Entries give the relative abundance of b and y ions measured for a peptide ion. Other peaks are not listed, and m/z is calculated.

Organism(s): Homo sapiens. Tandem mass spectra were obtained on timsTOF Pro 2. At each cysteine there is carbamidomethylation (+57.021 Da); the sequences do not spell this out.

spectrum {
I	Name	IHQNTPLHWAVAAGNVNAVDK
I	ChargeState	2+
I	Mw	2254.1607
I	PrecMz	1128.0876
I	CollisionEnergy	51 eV
# Product m/z,Rel. Int.,Annotation
432.245,886,y4
546.288,764,y5
594.299,791,b5
941.495,495,b8
1057.564,356,y11
1128.601,999,y12
1198.612,521,b10
}

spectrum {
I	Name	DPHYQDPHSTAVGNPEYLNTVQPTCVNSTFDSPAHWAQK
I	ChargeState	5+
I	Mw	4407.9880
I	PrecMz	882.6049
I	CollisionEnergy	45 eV
# Product m/z,Rel. Int.,Annotation
275.171,267,y2
350.146,414,b3
495.707,575,b8(2+)
513.209,252,b4
532.288,494,y4
625.265,580,b11(2+)
641.268,484,b5
669.347,717,y5
674.799,333,b12(2+)
703.310,550,b13(2+)
740.384,676,y6
744.847,812,y13(2+)
756.295,192,b6
760.332,999,b14(2+)
837.437,868,y7
853.348,232,b7
873.379,641,b16(2+)
874.396,197,y15(2+)
924.469,419,y8
924.920,550,y16(2+)
954.911,717,b17(2+)
973.447,530,y17(2+)
990.406,409,b8
1011.453,394,b18(2+)
1037.476,636,y18(2+)
1039.496,439,y9
1087.010,500,y19(2+)
1178.486,439,b10
1194.556,272,y21(2+)
1374.644,414,y12
1397.151,45,y24(2+)
}

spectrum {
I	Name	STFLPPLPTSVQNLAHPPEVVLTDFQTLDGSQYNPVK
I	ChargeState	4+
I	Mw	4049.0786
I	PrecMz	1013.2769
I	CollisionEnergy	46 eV
# Product m/z,Rel. Int.,Annotation
336.155,528,b3
343.234,959,y3
449.239,568,b4
457.277,264,y4
546.292,706,b5
560.785,637,y10(2+)
620.340,419,y5
748.399,367,y6
756.429,293,b7
835.431,632,y7
852.459,872,b16(2+)
892.452,344,y8
1007.479,310,y9
1012.520,155,y18(2+)
1014.033,999,b19(2+)
1120.563,505,y10
1174.094,649,y21(2+)
1221.611,758,y11
1349.670,425,y12
}

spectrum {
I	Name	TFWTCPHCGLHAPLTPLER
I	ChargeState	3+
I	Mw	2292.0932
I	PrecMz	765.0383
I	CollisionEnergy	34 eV
# Product m/z,Rel. Int.,Annotation
249.123,739,b2
413.245,851,y7(2+)
514.298,360,y4
536.250,526,b4
728.430,443,y6
750.891,603,y13(2+)
799.417,650,y14(2+)
825.483,378,y7
879.432,337,y15(2+)
896.520,337,y8
929.956,680,y16(2+)
1022.996,639,y17(2+)
1090.423,396,b8
1096.530,999,y18(2+)
}